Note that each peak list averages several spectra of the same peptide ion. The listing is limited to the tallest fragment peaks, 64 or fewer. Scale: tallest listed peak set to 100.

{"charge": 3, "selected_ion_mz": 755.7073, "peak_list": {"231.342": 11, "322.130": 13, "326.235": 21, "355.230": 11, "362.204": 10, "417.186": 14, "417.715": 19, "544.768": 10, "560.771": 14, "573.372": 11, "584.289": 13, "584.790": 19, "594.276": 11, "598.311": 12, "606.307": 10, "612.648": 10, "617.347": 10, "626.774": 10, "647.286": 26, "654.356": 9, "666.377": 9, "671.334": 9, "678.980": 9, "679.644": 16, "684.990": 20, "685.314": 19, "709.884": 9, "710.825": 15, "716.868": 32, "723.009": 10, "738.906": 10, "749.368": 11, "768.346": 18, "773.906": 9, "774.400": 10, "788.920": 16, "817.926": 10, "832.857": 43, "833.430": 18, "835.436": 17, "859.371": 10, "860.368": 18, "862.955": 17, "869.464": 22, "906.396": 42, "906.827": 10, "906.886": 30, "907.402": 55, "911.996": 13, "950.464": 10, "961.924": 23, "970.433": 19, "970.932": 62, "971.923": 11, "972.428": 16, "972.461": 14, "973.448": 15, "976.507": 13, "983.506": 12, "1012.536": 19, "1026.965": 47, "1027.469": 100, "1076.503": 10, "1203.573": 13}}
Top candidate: VLIQFEDFAN(deam)HN(deam)AFDLLEK
P(correct): 99%
Other contenders: none
Elemental formula: C105H153N23O33; Explained intensity: 41%; Cleavages seen: 9 of 18; Source protein: NADP-dependent malic enzyme, chloroplastic (MOD1, P16243); Order not shown by the fragments: V1-L2, F8-H11, A13-F14, D15-K19
Matched peaks:
b3: 326.235
int(LIQ): 355.230
y5: 617.347
y16 3+: 647.286
y12 2+: 710.825
y13 2+: 768.346
y14 2+: 832.857
y7: 835.436
y15 2+: 906.396
y15 2+ iso1: 906.886
y15 2+ iso2: 907.402
y8: 950.464
y16-NH3 2+: 961.924
y16 2+: 970.433
y17 2+: 1026.965
y17 2+ iso1: 1027.469

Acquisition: Derived from Zea mays. Method used for fragmentation: CID.